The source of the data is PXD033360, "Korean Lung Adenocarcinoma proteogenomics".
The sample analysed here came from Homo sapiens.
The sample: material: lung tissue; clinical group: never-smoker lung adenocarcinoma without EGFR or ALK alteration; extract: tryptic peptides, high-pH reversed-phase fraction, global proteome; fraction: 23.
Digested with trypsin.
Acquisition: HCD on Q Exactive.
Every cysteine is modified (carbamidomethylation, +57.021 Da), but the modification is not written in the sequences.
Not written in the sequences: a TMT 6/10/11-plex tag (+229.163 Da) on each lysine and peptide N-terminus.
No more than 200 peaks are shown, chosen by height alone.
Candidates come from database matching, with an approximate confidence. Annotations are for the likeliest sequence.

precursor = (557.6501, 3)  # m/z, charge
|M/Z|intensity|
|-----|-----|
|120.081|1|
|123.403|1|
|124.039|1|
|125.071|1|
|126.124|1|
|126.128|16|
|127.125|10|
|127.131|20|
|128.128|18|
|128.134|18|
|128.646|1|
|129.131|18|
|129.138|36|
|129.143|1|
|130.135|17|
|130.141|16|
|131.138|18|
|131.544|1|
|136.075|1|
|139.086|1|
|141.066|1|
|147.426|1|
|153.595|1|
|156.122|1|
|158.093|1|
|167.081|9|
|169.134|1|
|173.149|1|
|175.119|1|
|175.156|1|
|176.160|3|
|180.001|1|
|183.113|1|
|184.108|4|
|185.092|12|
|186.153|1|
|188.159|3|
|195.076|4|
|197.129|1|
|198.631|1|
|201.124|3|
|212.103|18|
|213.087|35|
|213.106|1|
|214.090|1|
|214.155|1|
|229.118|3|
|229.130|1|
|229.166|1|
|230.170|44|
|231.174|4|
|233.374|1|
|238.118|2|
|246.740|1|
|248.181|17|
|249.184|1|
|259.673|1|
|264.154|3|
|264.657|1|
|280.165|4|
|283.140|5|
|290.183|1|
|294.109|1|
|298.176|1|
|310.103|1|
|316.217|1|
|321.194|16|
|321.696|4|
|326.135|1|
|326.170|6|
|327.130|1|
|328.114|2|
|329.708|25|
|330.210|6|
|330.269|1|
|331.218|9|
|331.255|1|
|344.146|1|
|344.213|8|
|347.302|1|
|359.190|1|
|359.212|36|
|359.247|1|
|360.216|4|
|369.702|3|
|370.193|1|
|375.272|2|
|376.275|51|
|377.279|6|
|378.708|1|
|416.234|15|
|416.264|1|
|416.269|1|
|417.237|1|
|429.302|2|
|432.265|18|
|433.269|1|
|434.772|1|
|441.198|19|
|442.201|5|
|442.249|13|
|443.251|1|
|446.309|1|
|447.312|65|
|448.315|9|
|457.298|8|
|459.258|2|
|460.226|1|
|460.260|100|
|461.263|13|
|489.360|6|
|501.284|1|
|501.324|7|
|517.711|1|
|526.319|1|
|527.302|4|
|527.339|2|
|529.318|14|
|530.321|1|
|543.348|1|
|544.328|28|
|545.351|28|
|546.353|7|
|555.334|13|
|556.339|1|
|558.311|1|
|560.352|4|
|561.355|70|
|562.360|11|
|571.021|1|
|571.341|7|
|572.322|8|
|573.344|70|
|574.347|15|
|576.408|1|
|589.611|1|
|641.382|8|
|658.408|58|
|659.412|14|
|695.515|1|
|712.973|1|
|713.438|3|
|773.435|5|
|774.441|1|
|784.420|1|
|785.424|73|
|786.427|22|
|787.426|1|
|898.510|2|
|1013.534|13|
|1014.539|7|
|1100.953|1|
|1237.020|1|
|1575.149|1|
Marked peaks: 126.124 reporter ion; 126.128 reporter ion; 127.125 reporter ion; 127.131 reporter ion; 128.128 reporter ion; 128.134 reporter ion; 129.131 reporter ion; 129.138 reporter ion; 129.143 reporter ion; 130.135 reporter ion; 130.141 reporter ion; 131.138 reporter ion; 184.108 int PN-CO; 185.092 int PD-CO; 201.124 int DI-CO; 212.103 int PN; 213.087 int PD; 213.106 int PN isotope; 214.090 int PD isotope; 229.118 int DI; 230.170 whole tag; 231.174 whole tag isotope; 283.140 int PNA; 321.194 y4-NH3++; 321.696 y4-NH3++ isotope; 326.170 int IPD; 327.130 int DPN; 329.708 y4++; 330.210 y4++ isotope; 331.218 a1; 344.146 int DID; 359.212 b1; 359.247 y1-NH3; 360.216 b1 isotope; 376.275 y1; 377.279 y1 isotope; 378.708 y5-NH3++; 429.302 y2-H2O; 432.265 a2; 433.269 a2 isotope; 441.198 int PDID; 442.201 int PDID isotope; 442.249 b2-H2O; 443.251 b2-H2O isotope; 447.312 y2; 448.315 y2 isotope; 460.260 b2; 461.263 b2 isotope; 543.348 y3-H2O; 544.328 y3-NH3; 545.351 a3; 546.353 a3 isotope; 555.334 b3-H2O; 556.339 b3-H2O isotope; 561.355 y3; 562.360 y3 isotope; 573.344 b3; 574.347 b3 isotope; 641.382 y4-NH3; 658.408 y4; 659.412 y4 isotope; 773.435 y5; 774.441 y5 isotope; 785.424 b5; 786.427 b5 isotope; 787.426 b5 2nd isotope; 898.510 b6; 1013.534 b7; 1014.539 b7 isotope
Best hit: ETIPDIDPNAK
P(correct): 99%
Modifications: only the fixed ones
Matched intensity: 86%